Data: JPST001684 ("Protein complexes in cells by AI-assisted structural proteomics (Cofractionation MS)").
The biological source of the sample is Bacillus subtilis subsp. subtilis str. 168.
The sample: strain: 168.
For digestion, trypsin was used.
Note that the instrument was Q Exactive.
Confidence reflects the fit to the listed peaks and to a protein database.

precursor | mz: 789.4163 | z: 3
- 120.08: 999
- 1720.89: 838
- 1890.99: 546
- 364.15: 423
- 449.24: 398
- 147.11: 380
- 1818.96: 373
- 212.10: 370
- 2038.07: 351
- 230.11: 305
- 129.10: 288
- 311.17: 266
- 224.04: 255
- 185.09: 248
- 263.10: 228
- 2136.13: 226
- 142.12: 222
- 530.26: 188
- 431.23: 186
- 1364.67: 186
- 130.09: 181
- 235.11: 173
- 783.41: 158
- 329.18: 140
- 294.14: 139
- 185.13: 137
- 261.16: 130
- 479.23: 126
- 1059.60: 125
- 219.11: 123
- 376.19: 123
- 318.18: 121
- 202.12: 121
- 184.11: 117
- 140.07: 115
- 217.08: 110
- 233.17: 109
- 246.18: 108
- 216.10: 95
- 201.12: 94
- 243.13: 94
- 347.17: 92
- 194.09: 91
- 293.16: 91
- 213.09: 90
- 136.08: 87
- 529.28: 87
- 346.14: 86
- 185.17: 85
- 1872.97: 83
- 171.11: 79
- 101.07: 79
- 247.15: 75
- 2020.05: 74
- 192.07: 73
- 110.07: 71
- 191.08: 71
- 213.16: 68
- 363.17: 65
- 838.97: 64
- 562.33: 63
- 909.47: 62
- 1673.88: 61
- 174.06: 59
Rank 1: QTVFAVSTSETRPILTGVNW[+31.9898]K (40%)
Measured neutral mass: 2365.227 Da
Peak annotations: 101.07 is a1; 120.08 is imm(F); 129.10 is y1-H2O; 130.09 is y1-NH3; 147.11 is y1; 171.11 is int(AV); 201.12 is int(TV); 202.12 is a2; 212.10 is b2-H2O; 213.09 is b2-NH3; 217.08 is int(SE); 219.11 is int(FA); 230.11 is b2; 247.15 is int(VF); 311.17 is b3-H2O; 318.18 is int(VFA); 329.18 is b3; 347.17 is y2-H2O; 479.23 is y3; 529.28 is b5-H2O; 530.26 is b5-NH3; 783.41 is p-H2O+++; 1720.89 is y15; 1872.97 is y17-H2O; 1890.99 is y17; 2020.05 is y18-H2O; 2038.07 is y18